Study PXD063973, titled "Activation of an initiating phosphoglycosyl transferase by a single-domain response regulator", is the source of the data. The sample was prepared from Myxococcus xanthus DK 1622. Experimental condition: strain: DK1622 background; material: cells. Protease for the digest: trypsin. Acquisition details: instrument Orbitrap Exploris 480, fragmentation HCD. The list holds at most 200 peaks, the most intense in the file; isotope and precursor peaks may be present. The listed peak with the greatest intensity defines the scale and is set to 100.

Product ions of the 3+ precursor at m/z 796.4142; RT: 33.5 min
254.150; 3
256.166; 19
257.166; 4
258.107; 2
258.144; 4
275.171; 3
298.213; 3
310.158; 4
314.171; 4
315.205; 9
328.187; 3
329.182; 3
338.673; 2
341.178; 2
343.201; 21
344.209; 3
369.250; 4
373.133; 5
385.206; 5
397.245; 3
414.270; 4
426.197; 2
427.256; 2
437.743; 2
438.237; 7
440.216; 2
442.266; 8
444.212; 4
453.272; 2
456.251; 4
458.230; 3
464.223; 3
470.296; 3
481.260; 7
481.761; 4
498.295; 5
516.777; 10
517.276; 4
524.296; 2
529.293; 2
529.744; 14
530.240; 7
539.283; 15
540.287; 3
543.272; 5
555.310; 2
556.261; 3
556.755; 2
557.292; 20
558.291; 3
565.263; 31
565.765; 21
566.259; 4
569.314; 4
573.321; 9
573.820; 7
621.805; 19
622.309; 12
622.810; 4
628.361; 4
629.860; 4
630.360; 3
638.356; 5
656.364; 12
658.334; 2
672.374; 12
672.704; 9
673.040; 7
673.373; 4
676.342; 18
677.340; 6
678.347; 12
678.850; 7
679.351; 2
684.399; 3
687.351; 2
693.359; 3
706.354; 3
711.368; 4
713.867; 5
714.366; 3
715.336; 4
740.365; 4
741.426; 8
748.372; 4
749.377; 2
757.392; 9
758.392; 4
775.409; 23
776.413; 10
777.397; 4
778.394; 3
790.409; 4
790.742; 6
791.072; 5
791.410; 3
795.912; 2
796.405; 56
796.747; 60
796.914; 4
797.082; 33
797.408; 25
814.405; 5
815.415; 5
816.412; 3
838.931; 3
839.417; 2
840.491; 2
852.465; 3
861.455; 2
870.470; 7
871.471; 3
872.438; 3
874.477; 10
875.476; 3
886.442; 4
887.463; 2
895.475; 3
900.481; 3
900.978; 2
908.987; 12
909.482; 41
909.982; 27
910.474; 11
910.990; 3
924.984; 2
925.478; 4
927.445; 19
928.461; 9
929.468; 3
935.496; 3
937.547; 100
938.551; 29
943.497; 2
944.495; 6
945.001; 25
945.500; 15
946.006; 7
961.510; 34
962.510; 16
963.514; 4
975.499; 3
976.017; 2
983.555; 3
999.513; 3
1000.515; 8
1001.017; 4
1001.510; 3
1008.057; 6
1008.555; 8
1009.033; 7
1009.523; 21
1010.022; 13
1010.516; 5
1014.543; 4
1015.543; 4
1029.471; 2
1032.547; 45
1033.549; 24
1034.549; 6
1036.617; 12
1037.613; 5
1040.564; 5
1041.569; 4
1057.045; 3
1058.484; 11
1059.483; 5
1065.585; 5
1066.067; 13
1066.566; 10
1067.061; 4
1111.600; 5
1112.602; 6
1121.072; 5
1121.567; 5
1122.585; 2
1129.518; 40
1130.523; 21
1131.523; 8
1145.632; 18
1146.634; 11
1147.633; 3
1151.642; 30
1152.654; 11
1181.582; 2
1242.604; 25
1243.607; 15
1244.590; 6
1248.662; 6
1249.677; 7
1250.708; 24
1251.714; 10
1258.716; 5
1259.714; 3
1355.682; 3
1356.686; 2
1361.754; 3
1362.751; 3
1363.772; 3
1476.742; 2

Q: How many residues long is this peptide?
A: Length: 22 residues.

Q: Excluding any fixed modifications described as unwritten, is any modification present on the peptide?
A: No modification to report.

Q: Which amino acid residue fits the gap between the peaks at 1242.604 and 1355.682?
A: For a gap of 113.078, the match is leucine or isoleucine (L/I), with residue mass 113.084.

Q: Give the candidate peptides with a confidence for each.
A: GAEDPKLSEMALLASVVHTYQK
Estimated confidence: 99%

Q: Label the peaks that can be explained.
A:
y9 1032.547
b11 1129.518
y8 961.510
b11^2 565.263
b12 1242.604
y9+i 1033.549
y6 775.409
b11+i 1130.523
b11^2+i 565.765
b12^2 621.805
b9 927.445
y10 1145.632
y5 676.342
y8+i 962.510
b12+i 1243.607
y4 539.283
b10^2 529.744
b12^2+i 622.309
b13^2 678.347
b10 1058.484
y10+i 1146.634
y7 874.477
y9^2 516.777
y6+i 776.413
y10^2 573.321
b11+2i 1131.523
y18^2+i 1008.555
y8^2 481.260
y10^2+i 573.820
b13^2+i 678.850
y3 438.237
b10^2+i 530.240
y18^2 1008.057
p-NH3^3 790.742
y5+i 677.340
y9+2i 1034.549
b10+i 1059.483
b21^2+i 1121.567
b4 373.133
b14^2 713.867
p-NH3^3+i 791.072
b21^2 1121.072
y11 1258.716
b7 711.368
b12^2+2i 622.810
internal-ALLA 369.250
y2-NH3 258.144
y9-H2O+i 1015.543
y9-H2O 1014.543
y11^2 629.860
y9^2+i 517.276
p-H2O^3 790.409
b18^2+i 925.478
b15-H2O^2 748.372
y8+2i 963.514
y8^2+i 481.761
y7+i 875.476
y2 275.171
p-NH3^3+2i 791.410
b7-H2O 693.359
y4+i 540.287
y11^2+i 630.360
y10+2i 1147.633
y16^2 895.475
y11+i 1259.714
y15^2 838.931
b13 1355.682
b19^2 975.499
b9^2 464.223
b14^2+i 714.366
b20^2 1057.045
b11-H2O^2 556.261
internal-ALL 298.213
y7^2 437.743
internal-PKLSE 555.310
b13+i 1356.686
y8-H2O 943.497
b3 258.107
y5^2 338.673
y5-H2O 658.334
b11-NH3^2 556.755
b13^2+2i 679.351
b18^2 924.984